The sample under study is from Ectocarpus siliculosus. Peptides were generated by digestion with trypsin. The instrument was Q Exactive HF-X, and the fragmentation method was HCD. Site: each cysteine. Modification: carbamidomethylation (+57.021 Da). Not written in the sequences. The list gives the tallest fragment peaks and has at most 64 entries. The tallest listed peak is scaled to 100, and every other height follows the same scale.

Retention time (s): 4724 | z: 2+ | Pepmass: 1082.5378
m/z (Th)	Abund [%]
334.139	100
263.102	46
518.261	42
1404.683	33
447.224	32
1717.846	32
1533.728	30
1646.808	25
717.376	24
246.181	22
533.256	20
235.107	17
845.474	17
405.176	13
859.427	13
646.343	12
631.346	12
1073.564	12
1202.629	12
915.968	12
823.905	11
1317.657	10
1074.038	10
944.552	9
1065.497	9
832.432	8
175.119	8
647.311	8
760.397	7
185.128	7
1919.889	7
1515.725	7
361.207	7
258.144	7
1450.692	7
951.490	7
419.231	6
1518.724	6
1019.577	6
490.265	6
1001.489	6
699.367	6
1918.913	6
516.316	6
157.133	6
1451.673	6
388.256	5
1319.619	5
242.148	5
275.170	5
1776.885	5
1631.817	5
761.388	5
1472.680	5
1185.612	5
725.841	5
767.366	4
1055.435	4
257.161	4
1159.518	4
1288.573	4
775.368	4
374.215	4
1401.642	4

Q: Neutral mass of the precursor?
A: It comes to 2163.061 Da, via (m/z − 1.00728) × 2.

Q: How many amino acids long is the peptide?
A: It has 20 residues.

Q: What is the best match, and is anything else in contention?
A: DFAIALESDEEVKALGDDVK
Posterior probability: 0.99

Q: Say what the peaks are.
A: b3 334.139, b2 263.102, b5 518.261, y13 1404.683, b4 447.224, y16 1717.846, y14 1533.728, y15 1646.808, y7 717.376, y2 246.181, y5 533.256, a2 235.107, y8 845.474, y16^2 859.427, y6 646.343, b6 631.346, y11 1202.629, y17^2 915.968, y15^2 823.905, y12 1317.657, int(AI) 185.128, y14-H2O 1515.725, y3 361.207, y18^2 951.490, a4 419.231, b14 1518.724, a5 490.265, y7-H2O 699.367, int(AI-CO) 157.133, int(ALG) 242.148, b15 1631.817, y14^2 767.366

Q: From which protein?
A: Serine hydroxymethyltransferase (SHMT2, D8LFD6), residues 429 to 448.